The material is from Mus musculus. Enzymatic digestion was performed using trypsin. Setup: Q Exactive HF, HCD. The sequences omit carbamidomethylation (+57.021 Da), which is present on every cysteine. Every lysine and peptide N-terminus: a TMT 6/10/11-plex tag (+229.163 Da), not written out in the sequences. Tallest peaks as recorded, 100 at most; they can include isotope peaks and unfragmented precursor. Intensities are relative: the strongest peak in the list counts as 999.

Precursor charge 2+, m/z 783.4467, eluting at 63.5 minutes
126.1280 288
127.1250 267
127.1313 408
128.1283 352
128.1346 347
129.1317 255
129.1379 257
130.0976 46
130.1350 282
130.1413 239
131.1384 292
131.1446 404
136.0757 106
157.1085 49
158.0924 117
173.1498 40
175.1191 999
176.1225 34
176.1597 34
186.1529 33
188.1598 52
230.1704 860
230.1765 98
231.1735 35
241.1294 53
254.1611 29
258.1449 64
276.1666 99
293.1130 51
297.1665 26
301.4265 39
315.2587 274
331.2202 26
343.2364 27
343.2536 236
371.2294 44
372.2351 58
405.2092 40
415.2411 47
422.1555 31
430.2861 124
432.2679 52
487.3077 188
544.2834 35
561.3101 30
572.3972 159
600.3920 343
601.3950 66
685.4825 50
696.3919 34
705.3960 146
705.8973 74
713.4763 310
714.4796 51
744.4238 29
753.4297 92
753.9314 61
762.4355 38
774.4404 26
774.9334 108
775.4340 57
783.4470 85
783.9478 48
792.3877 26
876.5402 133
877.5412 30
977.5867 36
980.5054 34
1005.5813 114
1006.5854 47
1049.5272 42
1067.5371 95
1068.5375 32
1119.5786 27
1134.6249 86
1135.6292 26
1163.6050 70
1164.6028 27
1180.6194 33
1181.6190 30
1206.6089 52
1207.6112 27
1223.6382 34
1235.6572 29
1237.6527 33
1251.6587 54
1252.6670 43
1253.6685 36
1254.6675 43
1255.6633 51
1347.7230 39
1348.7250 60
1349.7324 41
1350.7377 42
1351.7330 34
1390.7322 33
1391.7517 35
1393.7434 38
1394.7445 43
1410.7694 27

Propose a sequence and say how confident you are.
ISGLIYEETRGV (prob. 0.99)

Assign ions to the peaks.
1223.64 = y11, 343.25 = b1, 430.29 = b2, 487.31 = b3, 600.39 = b4, 713.48 = b5, 876.54 = b6, 1005.58 = b7, 1134.62 = b8, 696.39 = b10^2, 1119.58 = y10-NH3, 1206.61 = y11-NH3, 315.26 = a1, 572.40 = a4, 685.48 = a5, 977.59 = a7, 774.44 = parent-H2O^2, 774.93 = parent-NH3^2, 258.14 = internal-SGL, 371.23 = internal-SGLI, 422.16 = internal-YEE, 136.08 = immonium Y, 230.17 = tag ion, 126.13 = reporter ion, 127.13 = reporter ion, 127.13 = reporter ion, 128.13 = reporter ion, 128.13 = reporter ion, 129.13 = reporter ion, 129.14 = reporter ion, 130.14 = reporter ion, 130.14 = reporter ion, 131.14 = reporter ion, 131.14 = reporter ion, 231.17 = tag ion+i, 601.40 = b4+i, 714.48 = b5+i, 775.43 = parent-NH3^2+i, 877.54 = b6+i, 1006.59 = b7+i, 1135.63 = b8+i, 1207.61 = y11-NH3+i

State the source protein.
Histone H4 (H4c1, P62806), residues 47 to 58; it is shared, with other genes numbering 1.

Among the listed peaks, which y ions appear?
y11.

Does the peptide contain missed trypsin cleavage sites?
The count is 1, after R10.

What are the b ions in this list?
b1, b2, b3, b4, b5, b6, b7, b8 and b10.